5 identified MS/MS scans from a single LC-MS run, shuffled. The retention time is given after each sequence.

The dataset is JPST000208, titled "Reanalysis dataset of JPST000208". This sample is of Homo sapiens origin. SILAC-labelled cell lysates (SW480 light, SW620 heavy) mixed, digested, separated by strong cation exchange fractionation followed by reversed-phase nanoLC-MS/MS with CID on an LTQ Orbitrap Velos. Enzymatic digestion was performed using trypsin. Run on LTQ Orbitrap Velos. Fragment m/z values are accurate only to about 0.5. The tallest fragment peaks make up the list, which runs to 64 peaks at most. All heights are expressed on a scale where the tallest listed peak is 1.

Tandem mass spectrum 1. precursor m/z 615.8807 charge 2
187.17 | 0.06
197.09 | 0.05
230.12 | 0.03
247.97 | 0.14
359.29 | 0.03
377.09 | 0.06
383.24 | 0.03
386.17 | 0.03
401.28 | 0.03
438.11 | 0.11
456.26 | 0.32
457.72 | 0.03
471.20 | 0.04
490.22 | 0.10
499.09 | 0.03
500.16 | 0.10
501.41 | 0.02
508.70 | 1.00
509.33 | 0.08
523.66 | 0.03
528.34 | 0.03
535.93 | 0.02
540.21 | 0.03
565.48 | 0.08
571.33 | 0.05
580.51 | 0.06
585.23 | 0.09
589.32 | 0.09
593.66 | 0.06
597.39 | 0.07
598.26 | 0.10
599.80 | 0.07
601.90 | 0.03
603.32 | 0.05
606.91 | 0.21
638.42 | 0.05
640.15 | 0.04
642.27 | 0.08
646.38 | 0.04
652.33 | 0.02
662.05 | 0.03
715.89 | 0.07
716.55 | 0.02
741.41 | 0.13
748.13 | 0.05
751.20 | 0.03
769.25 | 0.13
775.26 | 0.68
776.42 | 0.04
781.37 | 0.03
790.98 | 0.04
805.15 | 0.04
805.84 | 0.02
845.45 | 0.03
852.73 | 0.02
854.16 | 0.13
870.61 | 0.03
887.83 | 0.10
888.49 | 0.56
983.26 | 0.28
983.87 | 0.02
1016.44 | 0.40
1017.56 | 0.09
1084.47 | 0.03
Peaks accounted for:
y2: 247.97
y3: 377.09
y4: 490.22
y5: 589.32
y6: 775.26
y7: 888.49
y8: 1016.44
y8^2+: 508.70
y9^2+: 565.48
b4: 456.26
b5: 642.27
b6: 741.41
b8: 983.26
b9: 1084.47
y2-H2O: 230.12
y5-H2O: 571.33
b2-H2O: 197.09
b4-H2O: 438.11
a2: 187.17
p-H2O^2+: 606.91
y6 isotope: 776.42
y8 isotope: 1017.56
Best hit: TIKLWVLETK
Certainty: 99%
RT (min): 55.7

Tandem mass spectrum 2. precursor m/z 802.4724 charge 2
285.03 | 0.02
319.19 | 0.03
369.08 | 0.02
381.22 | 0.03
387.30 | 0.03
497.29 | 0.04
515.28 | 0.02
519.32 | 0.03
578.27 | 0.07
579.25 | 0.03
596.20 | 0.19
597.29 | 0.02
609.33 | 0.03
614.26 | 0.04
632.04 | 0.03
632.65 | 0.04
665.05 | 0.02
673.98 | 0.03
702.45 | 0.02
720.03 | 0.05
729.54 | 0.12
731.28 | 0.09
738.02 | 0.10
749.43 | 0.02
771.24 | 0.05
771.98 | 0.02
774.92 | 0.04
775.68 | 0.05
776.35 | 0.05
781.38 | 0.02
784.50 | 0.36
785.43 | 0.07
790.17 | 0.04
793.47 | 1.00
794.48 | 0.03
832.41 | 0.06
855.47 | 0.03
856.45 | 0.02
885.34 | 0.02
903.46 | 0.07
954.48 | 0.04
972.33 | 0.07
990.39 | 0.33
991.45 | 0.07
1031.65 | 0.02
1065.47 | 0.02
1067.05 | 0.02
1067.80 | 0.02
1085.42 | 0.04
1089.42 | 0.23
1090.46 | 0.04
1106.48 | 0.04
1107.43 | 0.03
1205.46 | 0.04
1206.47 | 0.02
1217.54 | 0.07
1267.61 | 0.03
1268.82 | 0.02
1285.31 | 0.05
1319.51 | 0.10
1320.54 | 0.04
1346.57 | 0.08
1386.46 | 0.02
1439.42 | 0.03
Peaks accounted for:
y7: 731.28
y9: 903.46
y10: 990.39
y11: 1089.42
y12: 1217.54
y12^2+: 609.33
y13: 1346.57
y14^2+: 738.02
b9: 972.33
b10: 1085.42
b13: 1386.46
y9-H2O: 885.34
b3-H2O: 369.08
b5-H2O: 596.20
b9-H2O: 954.48
b12-H2O: 1267.61
b14^2+ or y14-NH3^2+: 729.54
p-H2O^2+: 793.47
y10 isotope: 991.45
y11 isotope: 1090.46
Best hit: EKEKVSTAVLSITAK
Certainty: 99%
RT (min): 30.9

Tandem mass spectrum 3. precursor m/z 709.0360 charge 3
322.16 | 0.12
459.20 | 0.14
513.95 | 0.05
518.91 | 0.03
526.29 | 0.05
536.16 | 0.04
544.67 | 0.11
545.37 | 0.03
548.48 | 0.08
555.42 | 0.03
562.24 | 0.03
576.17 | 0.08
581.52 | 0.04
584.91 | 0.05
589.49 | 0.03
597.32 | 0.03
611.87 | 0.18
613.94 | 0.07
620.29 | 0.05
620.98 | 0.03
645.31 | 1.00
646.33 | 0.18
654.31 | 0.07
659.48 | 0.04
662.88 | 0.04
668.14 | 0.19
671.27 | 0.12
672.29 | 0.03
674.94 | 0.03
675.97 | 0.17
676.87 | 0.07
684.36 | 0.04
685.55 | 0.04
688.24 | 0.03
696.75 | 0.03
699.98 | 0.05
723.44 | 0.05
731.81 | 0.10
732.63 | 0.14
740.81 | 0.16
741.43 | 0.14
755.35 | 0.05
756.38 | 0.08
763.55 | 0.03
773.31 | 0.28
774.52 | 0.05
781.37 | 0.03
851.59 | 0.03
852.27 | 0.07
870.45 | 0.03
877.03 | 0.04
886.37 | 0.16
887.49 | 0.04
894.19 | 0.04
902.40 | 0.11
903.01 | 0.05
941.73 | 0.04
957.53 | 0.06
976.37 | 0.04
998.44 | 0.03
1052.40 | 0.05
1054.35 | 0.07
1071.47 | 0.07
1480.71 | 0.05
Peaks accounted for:
y2: 322.16
y4: 548.48
y5: 645.31
y6: 773.31
y7: 886.37
y8: 957.53
y9: 1071.47
y9^2+: 536.16
b3: 459.20
b5: 671.27
b7: 870.45
b10^2+: 584.91
b11^2+: 620.29
b13: 1480.71
b13^2+: 740.81
b16^2+: 902.40
y6-H2O: 755.35
y6-NH3: 756.38
b5-NH3: 654.31
b6-H2O: 781.37
b13-H2O^2+: 731.81
y5 isotope: 646.33
b5 isotope: 672.29
y7 isotope: 887.49
Best hit: (ac)-MERPDKAALNALQPPEFR
Certainty: 98%
RT (min): 56.6

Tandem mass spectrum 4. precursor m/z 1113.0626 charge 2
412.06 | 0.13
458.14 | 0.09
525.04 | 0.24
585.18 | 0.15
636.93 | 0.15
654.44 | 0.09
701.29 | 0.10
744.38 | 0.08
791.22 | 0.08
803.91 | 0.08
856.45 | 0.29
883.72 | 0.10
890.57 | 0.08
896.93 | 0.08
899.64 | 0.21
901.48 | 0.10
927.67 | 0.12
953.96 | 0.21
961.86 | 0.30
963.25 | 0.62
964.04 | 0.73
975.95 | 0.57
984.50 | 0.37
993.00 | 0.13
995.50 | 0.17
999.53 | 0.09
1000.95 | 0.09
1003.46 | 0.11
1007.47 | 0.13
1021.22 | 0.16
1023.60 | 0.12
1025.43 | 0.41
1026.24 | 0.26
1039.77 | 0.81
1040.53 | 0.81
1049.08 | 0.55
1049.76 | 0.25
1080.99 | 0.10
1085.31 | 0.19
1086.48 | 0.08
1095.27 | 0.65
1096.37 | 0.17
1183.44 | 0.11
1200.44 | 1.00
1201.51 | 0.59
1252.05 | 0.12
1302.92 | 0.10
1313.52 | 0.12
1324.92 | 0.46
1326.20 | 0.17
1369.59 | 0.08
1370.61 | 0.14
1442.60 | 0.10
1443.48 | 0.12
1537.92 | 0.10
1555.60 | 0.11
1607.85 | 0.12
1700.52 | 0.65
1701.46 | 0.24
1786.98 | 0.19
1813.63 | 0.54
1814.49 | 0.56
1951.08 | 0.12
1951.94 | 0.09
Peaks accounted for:
y3: 412.06
y4: 525.04
y8: 1025.43
y12: 1369.59
y17^2+: 963.25
b5: 585.18
b8: 856.45
b11: 1085.31
b12: 1200.44
b13: 1313.52
b14: 1442.60
b16: 1700.52
b17: 1813.63
b18^2+: 975.95
b19^2+: 1039.77
b12-NH3: 1183.44
y8 isotope: 1026.24
b11 isotope: 1086.48
b12 isotope: 1201.51
b16 isotope: 1701.46
b17 isotope: 1814.49
Best hit: LADRESALASADLEEEIHQK
Certainty: 99%
RT (min): 41.9

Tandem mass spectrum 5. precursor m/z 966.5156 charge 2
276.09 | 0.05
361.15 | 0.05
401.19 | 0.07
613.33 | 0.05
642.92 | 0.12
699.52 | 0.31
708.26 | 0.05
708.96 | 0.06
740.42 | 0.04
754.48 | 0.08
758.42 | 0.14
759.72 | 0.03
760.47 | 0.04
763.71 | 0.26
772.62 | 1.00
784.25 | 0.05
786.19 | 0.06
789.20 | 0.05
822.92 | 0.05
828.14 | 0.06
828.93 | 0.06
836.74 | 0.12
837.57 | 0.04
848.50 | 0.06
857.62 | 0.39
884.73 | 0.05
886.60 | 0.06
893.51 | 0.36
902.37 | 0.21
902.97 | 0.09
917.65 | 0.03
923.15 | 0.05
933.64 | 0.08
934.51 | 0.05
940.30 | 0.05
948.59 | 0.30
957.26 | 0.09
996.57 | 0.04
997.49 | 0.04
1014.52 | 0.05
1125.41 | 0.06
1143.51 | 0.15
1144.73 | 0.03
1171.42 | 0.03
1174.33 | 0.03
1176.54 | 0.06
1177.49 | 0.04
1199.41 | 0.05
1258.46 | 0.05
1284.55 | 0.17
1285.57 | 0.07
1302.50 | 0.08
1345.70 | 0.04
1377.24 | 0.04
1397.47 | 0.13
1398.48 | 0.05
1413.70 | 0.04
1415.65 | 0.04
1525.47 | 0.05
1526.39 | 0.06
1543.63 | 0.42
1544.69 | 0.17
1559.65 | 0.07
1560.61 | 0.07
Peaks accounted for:
y6: 758.42
y7: 886.60
y8: 1014.52
y9: 1143.51
y10: 1258.46
y11: 1345.70
y13: 1543.63
y13^2+: 772.62
y14^2+: 828.93
y15^2+: 857.62
b3: 276.09
b8: 789.20
b11: 1174.33
b12: 1302.50
b14: 1559.65
b15^2+: 836.74
b16^2+: 893.51
y5-NH3: 613.33
y6-H2O: 740.42
y8-H2O: 996.57
y9-H2O: 1125.41
b12-H2O: 1284.55
b12-H2O^2+: 642.92
b13-NH3: 1413.70
a4: 361.15
y13-H2O^2+ or y13-NH3^2+: 763.71
p-H2O^2+: 957.26
y13 isotope: 1544.69
b14 isotope: 1560.61
Best hit: SMGLPTSDEQKKQEILK
Certainty: 99%
RT (min): 29.9